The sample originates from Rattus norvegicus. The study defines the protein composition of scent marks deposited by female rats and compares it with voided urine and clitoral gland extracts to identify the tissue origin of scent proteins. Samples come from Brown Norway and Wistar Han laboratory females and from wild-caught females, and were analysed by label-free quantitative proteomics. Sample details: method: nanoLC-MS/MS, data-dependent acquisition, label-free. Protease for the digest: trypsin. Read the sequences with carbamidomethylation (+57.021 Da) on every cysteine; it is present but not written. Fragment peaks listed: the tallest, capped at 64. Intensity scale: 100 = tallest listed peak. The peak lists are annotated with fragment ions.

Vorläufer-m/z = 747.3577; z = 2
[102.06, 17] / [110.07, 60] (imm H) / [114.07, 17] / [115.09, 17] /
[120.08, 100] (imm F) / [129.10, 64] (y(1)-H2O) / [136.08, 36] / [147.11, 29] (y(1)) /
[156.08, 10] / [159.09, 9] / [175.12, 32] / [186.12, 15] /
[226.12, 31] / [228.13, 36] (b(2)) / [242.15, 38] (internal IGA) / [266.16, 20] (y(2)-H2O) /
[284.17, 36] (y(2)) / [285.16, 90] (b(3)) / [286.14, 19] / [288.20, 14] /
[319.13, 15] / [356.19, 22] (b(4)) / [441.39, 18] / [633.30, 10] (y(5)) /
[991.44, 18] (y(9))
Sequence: (+43.01)-AIGAFTAADSFDHK [very likely, 85%]
Modifications: carbamylation on the N-terminus
Calculated mass: 1492.6947 Da
Precursor error: +4.1 ppm
Explained intensity: 68%
Backbone bonds with an ion: 7 of 13
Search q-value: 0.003
Order not shown by the fragments: A1-I2, T6-D9, S10-D12